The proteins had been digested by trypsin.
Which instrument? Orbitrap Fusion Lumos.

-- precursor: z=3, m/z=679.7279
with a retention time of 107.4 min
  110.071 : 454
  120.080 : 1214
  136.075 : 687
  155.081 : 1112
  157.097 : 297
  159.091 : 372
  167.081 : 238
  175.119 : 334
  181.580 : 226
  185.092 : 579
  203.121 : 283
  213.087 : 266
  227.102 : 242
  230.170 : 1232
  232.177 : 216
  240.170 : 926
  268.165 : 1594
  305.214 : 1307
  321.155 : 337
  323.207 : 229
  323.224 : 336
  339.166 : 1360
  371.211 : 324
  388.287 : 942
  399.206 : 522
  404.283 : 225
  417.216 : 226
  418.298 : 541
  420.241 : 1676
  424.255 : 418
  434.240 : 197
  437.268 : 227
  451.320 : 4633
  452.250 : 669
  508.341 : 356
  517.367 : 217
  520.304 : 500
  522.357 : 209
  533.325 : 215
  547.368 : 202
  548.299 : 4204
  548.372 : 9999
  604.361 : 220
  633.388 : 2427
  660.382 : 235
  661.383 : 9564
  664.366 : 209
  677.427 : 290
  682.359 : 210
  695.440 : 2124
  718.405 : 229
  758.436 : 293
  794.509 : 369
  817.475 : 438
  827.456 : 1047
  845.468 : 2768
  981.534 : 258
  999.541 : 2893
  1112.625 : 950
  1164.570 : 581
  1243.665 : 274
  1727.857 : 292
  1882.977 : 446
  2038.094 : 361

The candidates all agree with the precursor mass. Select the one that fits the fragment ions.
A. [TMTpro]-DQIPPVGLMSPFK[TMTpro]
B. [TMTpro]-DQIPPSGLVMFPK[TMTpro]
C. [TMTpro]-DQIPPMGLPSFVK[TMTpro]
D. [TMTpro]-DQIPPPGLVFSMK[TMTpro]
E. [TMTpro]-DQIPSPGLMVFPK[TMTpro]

E, that is, [TMTpro]-DQIPSPGLMVFPK[TMTpro].

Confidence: 0.99
Ion assignments:
* 120.080 = imm F
* 155.081 = internal-PG
* 157.097 = internal-PS-CO
* 167.081 = internal-PS-H2O
* 185.092 = internal-PS
* 268.165 = internal-PGL
* 305.214 = whole tag
* 339.166 = internal-PSPG
* 399.206 = internal-PGLM
* 420.241 = b1+
* 451.320 = y1+
* 452.250 = internal-PSPGL
* 520.304 = a2+
* 548.299 = b2+
* 548.372 = y2+
* 633.388 = a3+
* 661.383 = b3+
* 677.427 = y3-H2O+
* 695.440 = y3+
* 758.436 = b4+
* 794.509 = y4+
* 817.475 = a5+
* 827.456 = b5-H2O+
* 845.468 = b5+
* 981.534 = b7-H2O+
* 999.541 = b7+
* 1112.625 = b8+
* 1243.665 = b9+